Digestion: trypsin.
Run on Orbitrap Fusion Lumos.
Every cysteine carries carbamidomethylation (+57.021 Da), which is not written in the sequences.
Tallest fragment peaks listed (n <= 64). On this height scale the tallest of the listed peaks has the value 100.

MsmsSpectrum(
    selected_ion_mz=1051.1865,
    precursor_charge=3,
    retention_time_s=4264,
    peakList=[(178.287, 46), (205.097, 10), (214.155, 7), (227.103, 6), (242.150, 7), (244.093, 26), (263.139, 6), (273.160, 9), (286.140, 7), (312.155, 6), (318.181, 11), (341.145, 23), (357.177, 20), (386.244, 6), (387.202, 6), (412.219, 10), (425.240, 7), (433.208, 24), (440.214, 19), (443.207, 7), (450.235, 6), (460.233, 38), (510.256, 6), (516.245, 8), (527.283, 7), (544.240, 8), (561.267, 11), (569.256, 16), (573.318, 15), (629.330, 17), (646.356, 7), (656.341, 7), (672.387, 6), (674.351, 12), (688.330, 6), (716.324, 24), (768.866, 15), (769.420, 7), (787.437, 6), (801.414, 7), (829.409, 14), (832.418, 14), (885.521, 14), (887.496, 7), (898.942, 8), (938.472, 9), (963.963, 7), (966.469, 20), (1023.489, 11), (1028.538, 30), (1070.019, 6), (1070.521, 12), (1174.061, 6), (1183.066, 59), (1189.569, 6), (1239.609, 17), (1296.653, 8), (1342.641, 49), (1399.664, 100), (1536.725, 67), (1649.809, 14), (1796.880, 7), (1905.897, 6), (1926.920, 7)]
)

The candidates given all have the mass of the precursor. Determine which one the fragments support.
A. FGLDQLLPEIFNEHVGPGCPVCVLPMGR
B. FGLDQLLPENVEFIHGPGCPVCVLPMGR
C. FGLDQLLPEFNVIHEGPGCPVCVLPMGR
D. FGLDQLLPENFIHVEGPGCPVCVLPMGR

Best fit: B
How many b and y ions does each candidate match? 16 for A, 21 for B, 16 for C and 16 for D.

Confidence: very high, 99%
What each peak is:
m/z 1399.66: y(13)
m/z 1536.73: y(14)
m/z 1183.07: y(21)++
m/z 1342.64: y(12)
m/z 460.23: y(4)
m/z 1028.54: y(9)
m/z 244.09: internal-DQ
m/z 716.32: internal-PENVEF
m/z 433.21: b(4)
m/z 341.15: internal-PEN
m/z 357.18: internal-LDQ
m/z 440.21: internal-PENV
m/z 1239.61: y(22)++
m/z 569.26: internal-PENVE
m/z 768.87: y(14)++
m/z 573.32: y(5)
m/z 1649.81: y(15)
m/z 832.42: y(7)
m/z 674.35: b(6)
m/z 1070.52: y(19)++ isotope
m/z 318.18: b(3)
m/z 561.27: b(5)
m/z 205.10: b(2)
m/z 544.24: b(5)-NH3
m/z 898.94: y(16)++
m/z 769.42: b(7)-H2O
m/z 214.16: internal-QL-CO
m/z 1796.88: y(16)
m/z 242.15: internal-QL
m/z 286.14: internal-GLD
m/z 646.36: a(6)
m/z 443.21: y(4)-NH3
m/z 656.34: b(6)-H2O
m/z 1070.02: y(19)++
m/z 672.39: y(6)
m/z 787.44: b(7)
m/z 1174.06: y(21)-H2O++
m/z 227.10: internal-PE